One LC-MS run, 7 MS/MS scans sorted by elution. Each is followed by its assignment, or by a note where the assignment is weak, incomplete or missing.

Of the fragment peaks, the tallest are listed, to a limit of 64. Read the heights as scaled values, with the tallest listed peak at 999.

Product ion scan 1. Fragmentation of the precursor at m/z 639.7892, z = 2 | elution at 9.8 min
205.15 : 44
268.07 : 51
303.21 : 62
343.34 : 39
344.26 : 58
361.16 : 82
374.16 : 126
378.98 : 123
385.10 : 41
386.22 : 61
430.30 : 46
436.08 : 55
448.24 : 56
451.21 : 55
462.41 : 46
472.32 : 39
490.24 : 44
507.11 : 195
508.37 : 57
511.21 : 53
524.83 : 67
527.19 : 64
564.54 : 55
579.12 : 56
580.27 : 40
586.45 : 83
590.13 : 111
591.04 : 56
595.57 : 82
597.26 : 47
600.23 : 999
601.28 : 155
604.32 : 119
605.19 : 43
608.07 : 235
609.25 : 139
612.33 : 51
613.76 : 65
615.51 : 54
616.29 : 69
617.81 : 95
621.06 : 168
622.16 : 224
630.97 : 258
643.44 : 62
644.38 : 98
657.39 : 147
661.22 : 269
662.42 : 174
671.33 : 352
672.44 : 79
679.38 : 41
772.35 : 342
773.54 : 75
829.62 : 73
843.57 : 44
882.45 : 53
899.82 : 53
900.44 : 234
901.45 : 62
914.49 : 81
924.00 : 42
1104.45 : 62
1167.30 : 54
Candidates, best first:
1. [+57.0215]-SSM[+15.9949]GATAPEAQR	moderate
Matched peaks: y2+ at 303.21 | b3-H2O+ at 361.16 | y3+ at 374.16 | b3+ at 378.98 | b4+ at 436.08 | b5+ at 507.11 | b6-H2O+ at 590.13 | b6-H2O+ iso1 at 591.04 | y5+ at 600.23 | y5+ iso1 at 601.28 | b6+ at 608.07 | precursor-H2O++ at 630.97 | b7-H2O+ at 661.22 | y6+ at 671.33 | y6+ iso1 at 672.44 | y7+ at 772.35 | y7+ iso1 at 773.54 | y9-H2O+ at 882.45 | y9+ at 900.44 | y9+ iso1 at 901.45 | b11+ at 1104.45

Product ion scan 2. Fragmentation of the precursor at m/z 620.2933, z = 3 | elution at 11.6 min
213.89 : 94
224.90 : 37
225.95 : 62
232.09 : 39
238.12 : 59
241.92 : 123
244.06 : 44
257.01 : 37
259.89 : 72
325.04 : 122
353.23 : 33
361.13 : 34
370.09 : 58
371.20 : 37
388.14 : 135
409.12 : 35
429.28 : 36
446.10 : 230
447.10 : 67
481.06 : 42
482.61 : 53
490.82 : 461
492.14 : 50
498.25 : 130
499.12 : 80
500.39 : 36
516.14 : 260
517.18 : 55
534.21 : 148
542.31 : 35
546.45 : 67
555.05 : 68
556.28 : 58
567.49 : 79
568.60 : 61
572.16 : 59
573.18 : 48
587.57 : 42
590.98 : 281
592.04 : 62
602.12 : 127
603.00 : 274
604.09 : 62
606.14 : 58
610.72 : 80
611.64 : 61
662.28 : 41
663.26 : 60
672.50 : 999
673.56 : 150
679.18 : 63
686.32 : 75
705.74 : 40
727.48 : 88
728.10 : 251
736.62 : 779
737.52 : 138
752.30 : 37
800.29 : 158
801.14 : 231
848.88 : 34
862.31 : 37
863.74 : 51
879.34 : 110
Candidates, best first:
1. [+57.0215]-SDKQYAENYTRPSSR	moderate
Matched peaks: a2+ at 232.09 | b2-H2O+ at 241.92 | y2-H2O+ at 244.06 | b3-H2O+ at 370.09 | b3+ at 388.14 | y4+ at 446.10 | y4+ iso1 at 447.10 | y8++ at 490.82 | b4+ at 516.14 | b4+ iso1 at 517.18 | y13+++ at 534.21 | y10++ at 590.98 | y5+ at 602.12 | y11++ at 672.50 | b5+ at 679.18 | y6-NH3+ at 686.32 | y12-H2O++ at 727.48 | y12++ at 736.62 | y13++ at 800.29 | b7+ at 879.34

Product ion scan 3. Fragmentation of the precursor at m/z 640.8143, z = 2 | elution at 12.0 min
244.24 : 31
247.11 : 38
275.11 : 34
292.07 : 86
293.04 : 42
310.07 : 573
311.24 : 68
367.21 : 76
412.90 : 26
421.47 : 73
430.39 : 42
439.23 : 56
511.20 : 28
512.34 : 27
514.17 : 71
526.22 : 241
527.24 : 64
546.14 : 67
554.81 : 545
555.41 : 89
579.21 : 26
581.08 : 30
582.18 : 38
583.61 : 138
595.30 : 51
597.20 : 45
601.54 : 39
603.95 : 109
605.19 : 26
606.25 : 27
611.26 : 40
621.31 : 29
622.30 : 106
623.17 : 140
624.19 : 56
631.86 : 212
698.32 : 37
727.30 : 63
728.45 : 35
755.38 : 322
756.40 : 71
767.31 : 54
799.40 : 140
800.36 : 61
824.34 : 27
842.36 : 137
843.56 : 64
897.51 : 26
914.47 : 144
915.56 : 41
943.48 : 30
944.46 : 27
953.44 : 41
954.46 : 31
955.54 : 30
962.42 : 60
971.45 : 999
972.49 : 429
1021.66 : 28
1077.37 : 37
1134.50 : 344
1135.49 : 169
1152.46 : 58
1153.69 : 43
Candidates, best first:
1. [+57.0215]-DANRQISEYK	moderate
Matched peaks: y2-H2O+ at 292.07 | y2+ at 310.07 | y3+ at 439.23 | b4+ at 514.17 | y4+ at 526.22 | y4+ iso1 at 527.24 | y9++ at 554.81 | y5-H2O+ at 621.31 | y5-NH3+ at 622.30 | precursor-H2O++ at 631.86 | b6+ at 755.38 | b6+ iso1 at 756.40 | y6+ at 767.31 | b7-H2O+ at 824.34 | b7+ at 842.36 | b8-H2O+ at 953.44 | b8+ at 971.45 | b8+ iso1 at 972.49 | b9+ at 1134.50 | b9+ iso1 at 1135.49

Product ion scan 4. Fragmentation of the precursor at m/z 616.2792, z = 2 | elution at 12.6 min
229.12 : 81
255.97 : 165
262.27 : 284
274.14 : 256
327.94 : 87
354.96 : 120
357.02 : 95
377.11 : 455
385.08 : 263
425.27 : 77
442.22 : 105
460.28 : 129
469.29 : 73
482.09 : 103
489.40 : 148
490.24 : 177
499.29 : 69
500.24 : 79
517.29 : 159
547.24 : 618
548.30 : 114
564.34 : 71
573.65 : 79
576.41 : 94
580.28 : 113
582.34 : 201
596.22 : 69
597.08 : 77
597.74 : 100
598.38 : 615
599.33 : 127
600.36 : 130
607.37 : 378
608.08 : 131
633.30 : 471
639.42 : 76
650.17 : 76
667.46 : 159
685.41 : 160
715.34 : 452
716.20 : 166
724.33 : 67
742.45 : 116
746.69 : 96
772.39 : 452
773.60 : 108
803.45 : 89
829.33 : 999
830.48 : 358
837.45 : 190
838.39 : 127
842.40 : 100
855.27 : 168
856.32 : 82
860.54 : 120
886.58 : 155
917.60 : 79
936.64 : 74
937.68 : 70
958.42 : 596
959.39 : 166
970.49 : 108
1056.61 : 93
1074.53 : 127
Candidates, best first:
1. [+57.0215]-DTEGGPAGLDSR	low
Matched peaks: b2-H2O+ at 255.97 | y2+ at 262.27 | b2+ at 274.14 | y3+ at 377.11 | b3-H2O+ at 385.08 | b4-H2O+ at 442.22 | b4+ at 460.28 | y4+ at 490.24 | b5-H2O+ at 499.29 | b5+ at 517.29 | y5+ at 547.24 | y5+ iso1 at 548.30 | b6-H2O+ at 596.22 | y6-H2O+ at 600.36 | precursor-H2O++ at 607.37 | b7+ at 685.41 | y7+ at 715.34 | y7+ iso1 at 716.20 | b8-H2O+ at 724.33 | b8+ at 742.45 | y8+ at 772.39 | y9+ at 829.33 | y9+ iso1 at 830.48 | b9-H2O+ at 837.45 | b9-H2O+ iso1 at 838.39 | b9+ at 855.27 | b9+ iso1 at 856.32 | y10+ at 958.42 | y10+ iso1 at 959.39 | b10+ at 970.49

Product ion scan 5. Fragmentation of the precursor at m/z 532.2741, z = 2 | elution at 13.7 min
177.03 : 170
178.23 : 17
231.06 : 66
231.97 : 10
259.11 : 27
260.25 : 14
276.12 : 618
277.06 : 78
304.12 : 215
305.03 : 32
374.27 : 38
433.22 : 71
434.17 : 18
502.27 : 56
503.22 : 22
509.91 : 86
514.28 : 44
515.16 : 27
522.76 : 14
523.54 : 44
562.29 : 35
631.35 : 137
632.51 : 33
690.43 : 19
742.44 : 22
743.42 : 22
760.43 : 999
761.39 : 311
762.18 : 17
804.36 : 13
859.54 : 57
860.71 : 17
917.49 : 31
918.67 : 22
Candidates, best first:
1. [+57.0215]-FVEEQNLK	high
Calculated monoisotopic mass: 1062.5346 Da
Mass error: -0.9 ppm
Explained intensity: 86%
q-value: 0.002
Organism: Mus musculus
Matched peaks: a1+ at 177.03 | y2+ at 260.25 | a2+ at 276.12 | b2+ at 304.12 | y3+ at 374.27 | b3+ at 433.22 | b3+ iso1 at 434.17 | y4+ at 502.27 | y4+ iso1 at 503.22 | b4+ at 562.29 | y5+ at 631.35 | y5+ iso1 at 632.51 | b5+ at 690.43 | y6-H2O+ at 742.44 | y6-NH3+ at 743.42 | y6+ at 760.43 | y6+ iso1 at 761.39 | b6+ at 804.36 | y7+ at 859.54 | y7+ iso1 at 860.71 | b7+ at 917.49 | b7+ iso1 at 918.67

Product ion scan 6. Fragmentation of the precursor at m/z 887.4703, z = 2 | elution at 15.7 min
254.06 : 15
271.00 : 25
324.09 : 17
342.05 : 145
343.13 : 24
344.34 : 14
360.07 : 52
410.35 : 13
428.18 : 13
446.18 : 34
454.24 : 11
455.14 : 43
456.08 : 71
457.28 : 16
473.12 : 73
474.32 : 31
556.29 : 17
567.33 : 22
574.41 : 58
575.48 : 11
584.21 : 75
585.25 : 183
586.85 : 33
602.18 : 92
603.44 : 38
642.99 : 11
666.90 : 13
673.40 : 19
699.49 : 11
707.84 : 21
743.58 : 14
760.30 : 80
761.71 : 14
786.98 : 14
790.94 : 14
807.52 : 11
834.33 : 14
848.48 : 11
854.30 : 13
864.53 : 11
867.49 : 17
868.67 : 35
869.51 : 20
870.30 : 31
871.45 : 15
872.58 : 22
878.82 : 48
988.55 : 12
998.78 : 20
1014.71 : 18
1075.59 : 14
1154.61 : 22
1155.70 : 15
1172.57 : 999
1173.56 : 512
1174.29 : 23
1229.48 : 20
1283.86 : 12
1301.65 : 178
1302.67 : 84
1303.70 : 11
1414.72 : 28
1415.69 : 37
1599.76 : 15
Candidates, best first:
1. [+57.0215]-SGSALEPSVESVKTGIR	low
Matched peaks: b3-H2O+ at 271.00 | b4-H2O+ at 342.05 | b4+ at 360.07 | y4+ at 446.18 | b5-H2O+ at 455.14 | b5-NH3+ at 456.08 | b5-NH3+ iso1 at 457.28 | b5+ at 473.12 | b5+ iso1 at 474.32 | y5+ at 574.41 | y5+ iso1 at 575.48 | b6-H2O+ at 584.21 | b6-NH3+ at 585.25 | y11++ at 586.85 | b6+ at 602.18 | y13++ at 707.84 | y7+ at 760.30 | y11-H2O+ at 1154.61 | y11-H2O+ iso1 at 1155.70 | y11+ at 1172.57 | y11+ iso1 at 1173.56 | y12+ at 1301.65 | y12+ iso1 at 1302.67 | y13+ at 1414.72 | b16+ at 1599.76

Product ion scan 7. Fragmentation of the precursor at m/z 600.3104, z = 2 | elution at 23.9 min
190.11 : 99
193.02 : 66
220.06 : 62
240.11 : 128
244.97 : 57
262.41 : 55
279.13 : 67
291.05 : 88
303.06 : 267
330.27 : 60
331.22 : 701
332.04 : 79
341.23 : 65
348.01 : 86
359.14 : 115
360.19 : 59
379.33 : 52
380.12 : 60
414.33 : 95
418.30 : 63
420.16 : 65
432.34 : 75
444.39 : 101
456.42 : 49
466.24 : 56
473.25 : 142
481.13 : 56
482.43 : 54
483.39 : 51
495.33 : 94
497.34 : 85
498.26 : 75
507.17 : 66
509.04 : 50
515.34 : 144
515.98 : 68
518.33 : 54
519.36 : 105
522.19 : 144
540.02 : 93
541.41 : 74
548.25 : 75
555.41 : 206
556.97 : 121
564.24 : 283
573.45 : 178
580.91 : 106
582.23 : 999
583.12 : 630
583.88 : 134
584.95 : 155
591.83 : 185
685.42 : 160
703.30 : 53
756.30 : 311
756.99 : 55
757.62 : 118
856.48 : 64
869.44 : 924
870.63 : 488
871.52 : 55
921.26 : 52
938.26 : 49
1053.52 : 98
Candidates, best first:
1. [+57.0215]-C[+57.0215]LLAYFLDK	moderate
Matched peaks: a1+ at 190.11 | a2+ at 303.06 | b2+ at 331.22 | b3+ at 444.39 | b4-H2O+ at 497.34 | b4+ at 515.34 | y4+ at 522.19 | y5+ at 685.42 | y6+ at 756.30 | y7+ at 869.44 | y7+ iso1 at 870.63 | b8+ at 1053.52

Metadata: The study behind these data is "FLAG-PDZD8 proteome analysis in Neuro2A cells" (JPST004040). Species of origin: Mus musculus. The study identifies proteins that co-purify with PDZD8 in mouse Neuro2A neuroblastoma cells. FLAG-PDZD8 complexes were immunopurified from cells stably expressing FLAG-PDZD8 or a control vector, separated by SDS-PAGE, and analysed by shotgun proteomics. Peptides found in the control were subtracted from those in the FLAG-PDZD8 sample. Sample conditions: strain: Neuro2A; material: cells; extract: anti-FLAG immunoprecipitate, SDS-PAGE gel. Digest: trypsin. Instrument: LTQ Orbitrap; fragmentation: CID. Fragments were measured at unit resolution, so match them within 0.5 m/z.